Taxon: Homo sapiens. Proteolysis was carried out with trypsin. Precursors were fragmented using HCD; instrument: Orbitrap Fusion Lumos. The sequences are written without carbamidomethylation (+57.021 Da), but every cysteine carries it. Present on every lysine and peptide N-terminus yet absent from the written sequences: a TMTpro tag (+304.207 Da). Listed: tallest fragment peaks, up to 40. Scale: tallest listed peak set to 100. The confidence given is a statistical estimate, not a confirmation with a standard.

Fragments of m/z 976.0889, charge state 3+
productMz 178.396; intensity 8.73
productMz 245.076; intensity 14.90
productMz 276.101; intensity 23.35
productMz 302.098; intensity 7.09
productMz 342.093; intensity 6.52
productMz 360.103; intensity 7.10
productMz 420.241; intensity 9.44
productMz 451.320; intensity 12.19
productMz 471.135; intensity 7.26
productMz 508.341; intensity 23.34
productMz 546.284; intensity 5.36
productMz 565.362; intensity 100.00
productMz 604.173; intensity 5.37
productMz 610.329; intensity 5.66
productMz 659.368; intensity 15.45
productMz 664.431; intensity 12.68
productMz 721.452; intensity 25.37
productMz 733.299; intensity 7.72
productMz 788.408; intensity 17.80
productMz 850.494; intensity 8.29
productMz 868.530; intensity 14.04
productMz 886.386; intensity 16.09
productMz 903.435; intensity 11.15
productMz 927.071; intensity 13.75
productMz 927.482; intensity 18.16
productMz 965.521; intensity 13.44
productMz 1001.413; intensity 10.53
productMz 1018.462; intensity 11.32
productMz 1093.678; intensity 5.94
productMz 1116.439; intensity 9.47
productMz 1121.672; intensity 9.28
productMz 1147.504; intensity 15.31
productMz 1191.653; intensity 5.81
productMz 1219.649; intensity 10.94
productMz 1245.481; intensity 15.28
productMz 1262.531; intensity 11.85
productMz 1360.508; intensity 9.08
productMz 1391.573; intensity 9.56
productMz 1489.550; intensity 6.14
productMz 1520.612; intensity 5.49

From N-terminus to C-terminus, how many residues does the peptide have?
It has 21 residues.

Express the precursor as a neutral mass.
The calculation (m/z − 1.00728) × 3 returns 2925.245 Da.

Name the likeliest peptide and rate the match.
DGS(+79.97)LEDDEDEEDDLDEGVGGK
ID confidence: very strong
Other contenders: none

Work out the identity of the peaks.
565.362: y3; 721.452: y5; 508.341: y2; 788.408: b5-H3PO4; 886.386: b5; 659.368: b4-H3PO4; 1147.504: b8-H3PO4; 1245.481: b8; 245.076: int. ED; 965.521: y7; 664.431: y4; 451.320: y1; 1262.531: b9-H3PO4; 1018.462: b7-H3PO4; 903.435: b6-H3PO4; 1001.413: b6; 1391.573: b10-H3PO4; 1116.439: b7; 420.241: b1; 1360.508: b9; 850.494: y6; 360.103: int. EDD; 302.098: int. DEG; 342.093: int. EDD-H2O; 1489.550: b10; 1520.612: b11-H3PO4; 546.284: b3-H3PO4

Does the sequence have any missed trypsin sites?
Missed sites: 0.

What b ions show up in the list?
b1, b5, b6, b7, b8, b9 and b10.

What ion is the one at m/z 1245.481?
What appears at m/z 1245.481 is b8, namely the first 8 residues (DGSLEDDE), charge 1+.

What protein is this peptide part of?
General transcription factor 3C polypeptide 1 (GTF3C1, Q12789), residues 1609 to 1629.